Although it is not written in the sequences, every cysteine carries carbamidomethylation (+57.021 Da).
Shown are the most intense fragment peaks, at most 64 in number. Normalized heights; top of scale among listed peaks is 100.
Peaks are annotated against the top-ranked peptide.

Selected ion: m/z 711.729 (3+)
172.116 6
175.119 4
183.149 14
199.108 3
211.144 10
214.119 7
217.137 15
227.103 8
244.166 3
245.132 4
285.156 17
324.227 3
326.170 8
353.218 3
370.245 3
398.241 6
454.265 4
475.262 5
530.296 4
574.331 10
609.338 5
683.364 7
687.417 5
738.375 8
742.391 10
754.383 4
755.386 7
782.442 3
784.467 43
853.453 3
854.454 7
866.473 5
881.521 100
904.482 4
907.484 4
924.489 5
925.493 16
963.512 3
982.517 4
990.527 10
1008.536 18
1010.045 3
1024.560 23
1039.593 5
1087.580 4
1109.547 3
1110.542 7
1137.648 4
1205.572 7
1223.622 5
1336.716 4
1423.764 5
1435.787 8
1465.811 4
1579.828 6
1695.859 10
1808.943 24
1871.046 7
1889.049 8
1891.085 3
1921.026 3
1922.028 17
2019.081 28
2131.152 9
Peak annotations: 175.12 is y1+, 475.26 is y4+, 574.33 is y5+, 687.42 is y6+, 784.47 is y7+, 881.52 is y8+, 1039.59 is y10+, 1435.79 is y14+, 782.44 is y15++, 1889.05 is y18+, 245.13 is b2+, 866.47 is b8+, 1871.05 is y18-H2O+, 217.14 is a2+, 326.17 is internal-PEV, 454.27 is internal-PEVK
Candidate sequences:
1. MLPEVKPADLGTPPIVVNSR | 0.99
Modifications: none
Monoisotopic mass: 2132.1664 Da
Matched intensity: 39%
Backbone bonds with an ion: 11 of 19
From protein: Tudor domain-containing protein (NEMVEDRAFT_v1g248415, A7T0X8)
Protein positions: 161-180
Organism: Nematostella vectensis
Residues the ladder does not order: M1-L2, P3-V5, P7-A8, D9-L10, G11-T12, V17-S19

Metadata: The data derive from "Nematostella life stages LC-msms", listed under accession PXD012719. The sample material stems from Nematostella vectensis. Digestion: trypsin. The instrument was Q Exactive. Charge deconvolution was applied to those fragments whose charge was readable.